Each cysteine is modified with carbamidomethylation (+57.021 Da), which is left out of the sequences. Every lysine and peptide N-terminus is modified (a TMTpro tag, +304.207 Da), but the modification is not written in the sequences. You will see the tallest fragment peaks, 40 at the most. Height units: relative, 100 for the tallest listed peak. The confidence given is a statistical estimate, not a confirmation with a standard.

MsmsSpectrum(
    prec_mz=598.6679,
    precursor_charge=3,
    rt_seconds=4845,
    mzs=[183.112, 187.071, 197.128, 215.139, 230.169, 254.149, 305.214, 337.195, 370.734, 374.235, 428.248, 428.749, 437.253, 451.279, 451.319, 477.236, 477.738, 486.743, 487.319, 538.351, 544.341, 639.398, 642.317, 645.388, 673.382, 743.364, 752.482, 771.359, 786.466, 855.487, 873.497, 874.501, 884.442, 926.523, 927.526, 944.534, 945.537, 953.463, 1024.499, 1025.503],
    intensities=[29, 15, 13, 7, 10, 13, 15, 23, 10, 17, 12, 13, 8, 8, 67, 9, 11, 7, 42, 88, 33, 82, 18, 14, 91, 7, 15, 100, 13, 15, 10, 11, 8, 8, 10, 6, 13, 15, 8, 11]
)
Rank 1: S(+79.97)LGEISALTSK
Chance of being right: 99%
Intensity explained: 72% | Cleavages seen: 7 of 10 | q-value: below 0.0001 | Protein match: Vinculin (VCL, P18206) | Protein's organism: Homo sapiens | Measured neutral mass: 1792.982 Da
Marked peaks: 451.32 -> y1+ | 538.35 -> y2+ | 639.40 -> y3+ | 752.48 -> y4+ | 642.32 -> b3+ | 771.36 -> b4+ | 884.44 -> b5+ | 487.32 -> b2-H3PO4+ | 544.34 -> b3-H3PO4+ | 673.38 -> b4-H3PO4+ | 786.47 -> b5-H3PO4+ | 873.50 -> b6-H3PO4+ | 953.46 -> b6-H2O+ | 944.53 -> b7-H3PO4+ | 1024.50 -> b7-H2O+ | 743.36 -> a4+ | 187.07 -> internal GE | 197.13 -> internal LT-H2O | 215.14 -> internal LT | 305.21 -> tag ion

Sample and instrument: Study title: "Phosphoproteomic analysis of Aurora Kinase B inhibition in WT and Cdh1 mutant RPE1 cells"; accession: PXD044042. Species sampled: Homo sapiens. Conditions of this sample: strain: RPE1; material: cells; tmt mix: wild type and Cdh1 mutant, barasertib and untreated. The protease here was trypsin. For these measurements the instrument was Orbitrap Eclipse and fragmentation was done by HCD.